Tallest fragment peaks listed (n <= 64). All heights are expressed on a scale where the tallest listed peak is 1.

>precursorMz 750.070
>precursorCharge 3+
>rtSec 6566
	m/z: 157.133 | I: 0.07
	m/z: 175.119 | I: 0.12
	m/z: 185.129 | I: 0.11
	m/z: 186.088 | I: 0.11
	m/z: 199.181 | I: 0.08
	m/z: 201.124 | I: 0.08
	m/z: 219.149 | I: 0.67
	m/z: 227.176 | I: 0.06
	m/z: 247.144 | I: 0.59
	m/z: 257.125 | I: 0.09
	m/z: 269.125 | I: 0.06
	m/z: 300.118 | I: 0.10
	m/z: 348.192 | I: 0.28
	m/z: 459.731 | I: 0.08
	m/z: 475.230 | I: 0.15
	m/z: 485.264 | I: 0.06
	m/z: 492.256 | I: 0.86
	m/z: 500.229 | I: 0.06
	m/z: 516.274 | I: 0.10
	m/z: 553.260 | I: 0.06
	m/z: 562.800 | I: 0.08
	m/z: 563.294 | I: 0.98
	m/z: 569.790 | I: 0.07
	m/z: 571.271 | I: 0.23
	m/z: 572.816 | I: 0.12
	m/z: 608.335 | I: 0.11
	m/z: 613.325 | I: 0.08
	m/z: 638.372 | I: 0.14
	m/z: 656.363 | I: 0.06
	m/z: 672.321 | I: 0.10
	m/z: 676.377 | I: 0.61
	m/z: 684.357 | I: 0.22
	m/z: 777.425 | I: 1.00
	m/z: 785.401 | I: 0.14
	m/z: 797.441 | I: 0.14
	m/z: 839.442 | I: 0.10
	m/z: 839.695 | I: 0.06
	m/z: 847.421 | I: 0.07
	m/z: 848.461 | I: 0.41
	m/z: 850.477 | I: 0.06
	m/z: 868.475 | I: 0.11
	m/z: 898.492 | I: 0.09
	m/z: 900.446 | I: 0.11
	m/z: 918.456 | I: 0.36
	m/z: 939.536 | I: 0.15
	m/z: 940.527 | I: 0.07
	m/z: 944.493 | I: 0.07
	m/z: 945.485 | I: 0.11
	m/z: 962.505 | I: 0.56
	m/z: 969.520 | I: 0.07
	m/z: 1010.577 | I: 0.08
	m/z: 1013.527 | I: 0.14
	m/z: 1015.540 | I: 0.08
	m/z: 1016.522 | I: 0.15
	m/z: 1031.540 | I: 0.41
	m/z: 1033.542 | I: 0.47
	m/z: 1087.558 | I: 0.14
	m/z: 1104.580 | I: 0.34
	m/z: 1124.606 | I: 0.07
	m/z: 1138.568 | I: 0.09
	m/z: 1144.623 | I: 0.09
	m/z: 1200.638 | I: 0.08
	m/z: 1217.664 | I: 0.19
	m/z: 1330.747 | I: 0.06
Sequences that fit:
1) FVTPSDSLAILAANATIAPGYR [firm]
Modified residues: none
Formula: C102H162N26O31
Calculated monoisotopic mass: 2247.1899 Da
Intensity explained: 80%
Backbone bonds with an ion: 14 of 21
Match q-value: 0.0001
Measured neutral mass: 2247.188 Da
Fragment annotation: {"157.133": "int LA-CO", "175.119": "y1", "185.129": "int LA", "186.088": "int AN", "199.181": "int IL-CO", "201.124": "int VT", "219.149": "a2", "227.176": "int IL", "247.144": "b2", "257.125": "int AAN", "300.118": "int PSD", "348.192": "b3", "475.230": "y4-NH3", "492.256": "y4", "563.294": "y5", "571.271": "int PSDSLA", "676.377": "y6", "777.425": "y7", "847.421": "b8", "848.461": "y8", "900.446": "b9-H2O", "918.456": "b9", "944.493": "y9-H2O", "945.485": "y9-NH3", "962.505": "y9", "1013.527": "b10-H2O", "1015.540": "y10-H2O", "1016.522": "y10-NH3", "1031.540": "b10", "1033.542": "y10", "1087.558": "y11-NH3", "1104.580": "y11", "1124.606": "parent^2", "1144.623": "b11", "1200.638": "y12-NH3", "1217.664": "y12", "1330.747": "y13"}
Another precursor seems to contribute: FDAAHLLAPMAVASTLGLGHVR [z=3] - y6 638.372, b8 839.442, y9 939.536, y10 1010.577, b11 1138.568

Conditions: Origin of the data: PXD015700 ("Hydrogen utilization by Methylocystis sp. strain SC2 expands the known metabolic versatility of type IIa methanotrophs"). Organism of origin: Methylocystis hydrogenophila. Protein cleavage by trypsin. The instrument in this experiment was Q Exactive.